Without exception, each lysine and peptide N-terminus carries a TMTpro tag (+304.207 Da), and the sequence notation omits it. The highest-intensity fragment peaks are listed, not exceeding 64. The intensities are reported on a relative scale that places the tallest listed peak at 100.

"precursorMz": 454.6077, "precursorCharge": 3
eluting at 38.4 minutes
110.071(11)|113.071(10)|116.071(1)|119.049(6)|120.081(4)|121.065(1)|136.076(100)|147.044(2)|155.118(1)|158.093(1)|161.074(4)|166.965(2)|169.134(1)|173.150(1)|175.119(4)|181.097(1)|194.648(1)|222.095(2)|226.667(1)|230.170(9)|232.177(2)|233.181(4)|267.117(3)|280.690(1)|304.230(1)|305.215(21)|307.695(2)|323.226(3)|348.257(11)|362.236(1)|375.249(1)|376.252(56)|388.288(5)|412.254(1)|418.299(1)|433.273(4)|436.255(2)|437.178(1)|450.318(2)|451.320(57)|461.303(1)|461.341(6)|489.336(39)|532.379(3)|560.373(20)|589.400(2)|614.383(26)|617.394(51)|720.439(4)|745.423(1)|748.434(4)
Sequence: AIAGMYK
Match confidence: 99%
Calculated monoisotopic mass: 1360.8034 Da | Share of listed intensity explained: 81% | Cleavages seen: 6 of 6 | Protein match: Protein PRRC1 (PRRC1, Q96M27) | Species: Homo sapiens | Measured neutral mass: 1360.801 Da | Order taken from the database: none
Fragment matches:
136.076  Imm-Y
305.215  intact tag
307.695  y2 2+
348.257  a1
376.252  b1
451.320  y1
461.341  a2
489.336  b2
532.379  a3
560.373  b3
589.400  a4
614.383  y2
617.394  b4
720.439  a5
745.423  y3
748.434  b5

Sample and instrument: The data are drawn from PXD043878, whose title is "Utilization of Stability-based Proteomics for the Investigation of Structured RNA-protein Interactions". Source species: Homo sapiens. Conditions of this sample: strain: LNCaP; material: nuclear lysate. The peptides come from proteins digested with trypsin. How were the spectra acquired? On Orbitrap Exploris 480, using HCD.